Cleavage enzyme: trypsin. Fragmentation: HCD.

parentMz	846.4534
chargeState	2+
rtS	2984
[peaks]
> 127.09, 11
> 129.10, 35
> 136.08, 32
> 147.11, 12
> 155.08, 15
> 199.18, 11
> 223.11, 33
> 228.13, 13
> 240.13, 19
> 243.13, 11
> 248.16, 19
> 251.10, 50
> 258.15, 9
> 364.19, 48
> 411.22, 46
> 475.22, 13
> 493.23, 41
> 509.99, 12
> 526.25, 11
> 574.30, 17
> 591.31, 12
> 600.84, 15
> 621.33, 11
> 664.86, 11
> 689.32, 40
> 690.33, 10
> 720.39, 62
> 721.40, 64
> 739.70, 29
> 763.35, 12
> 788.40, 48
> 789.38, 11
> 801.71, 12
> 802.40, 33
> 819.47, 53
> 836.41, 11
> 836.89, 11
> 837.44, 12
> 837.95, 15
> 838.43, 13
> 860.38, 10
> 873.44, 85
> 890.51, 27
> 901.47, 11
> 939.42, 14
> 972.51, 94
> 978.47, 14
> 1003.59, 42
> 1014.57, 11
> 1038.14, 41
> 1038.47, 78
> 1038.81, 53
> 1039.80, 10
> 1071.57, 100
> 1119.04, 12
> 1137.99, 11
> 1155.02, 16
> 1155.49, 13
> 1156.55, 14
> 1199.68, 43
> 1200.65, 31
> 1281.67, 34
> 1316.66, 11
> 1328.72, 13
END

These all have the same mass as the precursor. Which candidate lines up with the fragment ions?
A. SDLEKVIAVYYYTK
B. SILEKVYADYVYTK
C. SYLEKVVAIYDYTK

C = SYLEKVVAIYDYTK.

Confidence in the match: 0.99
Assigned peaks: 129.10 (y_1-H2O); 136.08 (imm. Y); 147.11 (y_1); 223.11 (a_2); 240.13 (int(EK-H2O)); 243.13 (int(LE)); 248.16 (y_2); 251.10 (b_2); 258.15 (int(EK)); 364.19 (b_3); 411.22 (y_3); 475.22 (b_4-H2O); 493.23 (b_4); 526.25 (y_4); 621.33 (b_5); 664.86 (y_11(2+)); 689.32 (y_5); 720.39 (b_6); 721.40 (y_12(2+)); 802.40 (y_6); 819.47 (b_7); 837.44 (precursor-H2O(2+)); 837.95 (precursor-NH3(2+)); 873.44 (y_7); 890.51 (b_8); 972.51 (y_8); 1003.59 (b_9); 1071.57 (y_9); 1199.68 (y_10); 1281.67 (b_11); 1328.72 (y_11)